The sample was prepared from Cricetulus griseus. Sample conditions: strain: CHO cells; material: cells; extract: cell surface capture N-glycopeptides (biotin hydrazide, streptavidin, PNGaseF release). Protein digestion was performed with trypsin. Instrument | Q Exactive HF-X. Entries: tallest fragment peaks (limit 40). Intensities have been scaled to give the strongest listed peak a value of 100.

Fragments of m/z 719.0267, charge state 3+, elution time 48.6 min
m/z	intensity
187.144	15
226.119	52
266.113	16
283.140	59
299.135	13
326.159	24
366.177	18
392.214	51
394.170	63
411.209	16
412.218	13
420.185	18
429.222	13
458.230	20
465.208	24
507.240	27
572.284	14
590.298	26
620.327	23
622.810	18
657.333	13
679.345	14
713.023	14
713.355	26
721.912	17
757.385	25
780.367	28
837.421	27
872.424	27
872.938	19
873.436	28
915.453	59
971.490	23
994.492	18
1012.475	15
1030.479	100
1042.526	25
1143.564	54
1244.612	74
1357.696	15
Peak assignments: 392.214 [y4] | 507.240 [y5] | 620.327 [y6] | 757.385 [y7] | 915.453 [y9] | 458.230 [y9 2+] | 1030.479 [y10] | 1143.564 [y11] | 572.284 [y11 2+] | 1244.612 [y12] | 622.810 [y12 2+] | 1357.696 [y13] | 679.345 [y13 2+] | 837.421 [y17 2+] | 872.938 [y18 2+] | 657.333 [y20 3+] | 283.140 [b3] | 1012.475 [y10-H2O] | 266.113 [b3-NH3] | 394.170 [b4-NH3] | 465.208 [b5-NH3] | 780.367 [b9-H2O] | 994.492 [b11-H2O] | 713.023 [prec-H2O 3+] | 713.355 [prec-NH3 3+] | 226.119 [int(PQ)] | 366.177 [int(HLD)] | 873.436 [y18 2+ iso1]
Match: QGPQAGGTTLTIN(deam)GTHLDTGSK (prob. 0.99)
Formula: C89H147N27O35
Calculated monoisotopic mass: 2154.0553 Da
Mass error: +1.4 ppm
Share of listed intensity explained: 80%
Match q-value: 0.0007
From protein: Plexin-B2 (Plxnb2, A0A8C2MRK5)
Position in protein: 907-928
Stretches of unproven order: Q1-G2, G6-T9, G14-T15, T19-K22